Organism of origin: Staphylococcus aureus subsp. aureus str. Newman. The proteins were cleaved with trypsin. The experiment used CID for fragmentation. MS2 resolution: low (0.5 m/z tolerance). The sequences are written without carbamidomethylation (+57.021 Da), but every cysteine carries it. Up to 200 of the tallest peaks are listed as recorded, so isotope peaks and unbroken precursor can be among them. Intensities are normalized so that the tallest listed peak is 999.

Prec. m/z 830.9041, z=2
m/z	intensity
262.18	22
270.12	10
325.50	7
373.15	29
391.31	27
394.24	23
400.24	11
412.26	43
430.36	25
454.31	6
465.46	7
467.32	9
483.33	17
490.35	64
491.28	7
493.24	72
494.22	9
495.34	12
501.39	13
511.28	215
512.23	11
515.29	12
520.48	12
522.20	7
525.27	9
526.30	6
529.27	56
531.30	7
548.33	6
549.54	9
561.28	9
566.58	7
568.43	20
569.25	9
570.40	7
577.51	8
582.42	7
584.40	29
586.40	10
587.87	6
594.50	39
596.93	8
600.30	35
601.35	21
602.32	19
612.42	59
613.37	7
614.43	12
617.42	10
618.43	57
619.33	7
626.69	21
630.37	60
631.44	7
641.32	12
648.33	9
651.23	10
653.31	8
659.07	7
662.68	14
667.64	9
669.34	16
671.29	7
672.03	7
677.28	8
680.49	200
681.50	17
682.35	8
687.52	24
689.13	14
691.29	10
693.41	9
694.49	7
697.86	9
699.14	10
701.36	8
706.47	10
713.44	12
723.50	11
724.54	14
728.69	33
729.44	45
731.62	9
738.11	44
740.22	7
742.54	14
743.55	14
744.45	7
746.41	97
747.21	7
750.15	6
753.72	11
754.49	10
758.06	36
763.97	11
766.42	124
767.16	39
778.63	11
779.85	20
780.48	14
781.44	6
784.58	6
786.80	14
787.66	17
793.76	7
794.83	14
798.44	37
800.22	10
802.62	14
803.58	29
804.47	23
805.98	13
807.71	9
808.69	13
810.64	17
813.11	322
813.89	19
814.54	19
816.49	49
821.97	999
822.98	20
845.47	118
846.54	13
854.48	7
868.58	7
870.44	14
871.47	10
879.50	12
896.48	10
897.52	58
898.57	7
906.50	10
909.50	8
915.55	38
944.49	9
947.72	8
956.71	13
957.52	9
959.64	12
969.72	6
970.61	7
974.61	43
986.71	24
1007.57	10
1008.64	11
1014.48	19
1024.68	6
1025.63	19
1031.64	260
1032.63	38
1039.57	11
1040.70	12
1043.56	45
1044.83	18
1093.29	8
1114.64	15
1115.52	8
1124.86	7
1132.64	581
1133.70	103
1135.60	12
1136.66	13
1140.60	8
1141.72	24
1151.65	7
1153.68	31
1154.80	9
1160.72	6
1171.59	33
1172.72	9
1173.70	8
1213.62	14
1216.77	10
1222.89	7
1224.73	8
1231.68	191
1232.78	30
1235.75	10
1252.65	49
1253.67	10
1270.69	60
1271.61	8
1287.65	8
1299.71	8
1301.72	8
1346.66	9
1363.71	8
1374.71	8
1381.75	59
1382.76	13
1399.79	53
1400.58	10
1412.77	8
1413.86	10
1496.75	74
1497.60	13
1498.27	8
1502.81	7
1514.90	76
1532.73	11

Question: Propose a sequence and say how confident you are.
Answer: EGDKVTGEVQQVEDK (prob. 0.99)

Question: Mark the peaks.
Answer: 262.18 y2, 391.31 y3, 490.35 y4, 618.43 y5, 746.41 y6, 845.47 y7, 974.61 y8, 1031.64 y9, 1132.64 y10, 1231.68 y11, 680.49 y12(2+), 738.11 y13(2+), 766.42 y14(2+), 430.36 b4, 529.27 b5, 630.37 b6, 687.52 b7, 816.49 b8, 915.55 b9, 1043.56 b10, 1171.59 b11, 1270.69 b12, 1399.79 b13, 600.30 y5-H2O, 729.44 y6-NH3, 412.26 b4-H2O, 511.28 b5-H2O, 612.42 b6-H2O, 798.44 b8-H2O, 897.52 b9-H2O, 1153.68 b11-H2O, 1252.65 b12-H2O, 1381.75 b13-H2O, 1496.75 b14-H2O, 821.97 precursor-H2O(2+), 491.28 y4 isotope, 512.23 b5-H2O isotope, 619.33 y5 isotope, 631.44 b6 isotope, 846.54 y7 isotope, 898.57 b9-H2O isotope, 1032.63 y9 isotope, 1133.70 y10 isotope, 1154.80 b11-H2O isotope, 1172.72 b11 isotope, 1232.78 y11 isotope, 1271.61 b12 isotope, 1497.60 b14-H2O isotope